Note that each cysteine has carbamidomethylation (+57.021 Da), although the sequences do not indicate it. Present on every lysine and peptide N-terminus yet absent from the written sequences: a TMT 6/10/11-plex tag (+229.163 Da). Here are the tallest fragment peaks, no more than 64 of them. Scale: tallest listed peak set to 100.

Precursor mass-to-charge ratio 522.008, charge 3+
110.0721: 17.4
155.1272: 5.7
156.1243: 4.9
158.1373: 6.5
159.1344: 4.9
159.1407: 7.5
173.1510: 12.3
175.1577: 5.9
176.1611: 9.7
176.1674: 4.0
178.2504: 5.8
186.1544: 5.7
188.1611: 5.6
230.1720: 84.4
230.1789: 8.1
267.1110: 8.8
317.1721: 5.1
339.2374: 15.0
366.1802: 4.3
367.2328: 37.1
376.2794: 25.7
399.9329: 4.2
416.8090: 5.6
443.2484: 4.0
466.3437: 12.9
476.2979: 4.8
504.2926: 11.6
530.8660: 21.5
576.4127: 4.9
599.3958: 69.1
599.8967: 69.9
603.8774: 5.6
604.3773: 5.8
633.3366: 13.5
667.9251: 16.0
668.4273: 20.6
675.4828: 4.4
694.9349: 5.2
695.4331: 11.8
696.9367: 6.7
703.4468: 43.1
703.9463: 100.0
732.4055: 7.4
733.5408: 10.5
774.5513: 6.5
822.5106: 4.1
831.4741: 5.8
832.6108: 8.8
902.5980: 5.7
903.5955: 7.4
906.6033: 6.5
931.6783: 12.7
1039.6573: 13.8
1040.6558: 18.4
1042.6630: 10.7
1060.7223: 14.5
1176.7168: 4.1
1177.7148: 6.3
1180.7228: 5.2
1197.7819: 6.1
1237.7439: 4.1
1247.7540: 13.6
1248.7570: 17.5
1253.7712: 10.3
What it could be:
* HHEVVKK | 99%
Modifications: only the fixed ones
Calculated mass: 1562.9865 Da
Share of listed intensity explained: 51%
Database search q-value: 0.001
Protein's organism: Desulfitobacterium hafniense
Precursor neutral mass: 1563.002 Da
Residues whose order the peaks leave open: none
Assignments: 230.1720 (whole tag), 599.8967 (y6++ isotope), 599.3958 (y6++), 367.2328 (b1), 376.2794 (y1), 530.8660 (y5++), 110.0721 (imm. H), 339.2374 (a1), 1060.7223 (y5), 633.3366 (b3), 466.3437 (y4++), 931.6783 (y4), 504.2926 (b2), 733.5408 (y2), 832.6108 (y3), 732.4055 (b4), 1197.7819 (y6), 831.4741 (b5), 416.8090 (y3++), 317.1721 (b3++), 476.2979 (a2), 366.1802 (HEV internal), 399.9329 (y6+++)

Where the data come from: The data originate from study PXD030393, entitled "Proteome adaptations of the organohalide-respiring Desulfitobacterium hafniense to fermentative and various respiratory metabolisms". The analysed material came from Desulfitobacterium hafniense DCB-2. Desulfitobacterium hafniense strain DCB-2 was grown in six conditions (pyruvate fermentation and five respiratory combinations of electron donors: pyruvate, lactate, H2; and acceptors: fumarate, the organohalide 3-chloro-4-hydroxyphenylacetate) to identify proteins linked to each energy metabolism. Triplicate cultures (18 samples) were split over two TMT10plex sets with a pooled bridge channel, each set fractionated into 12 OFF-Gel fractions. Peptides were generated by digestion with trypsin. Instrument: Orbitrap Fusion Lumos, HCD.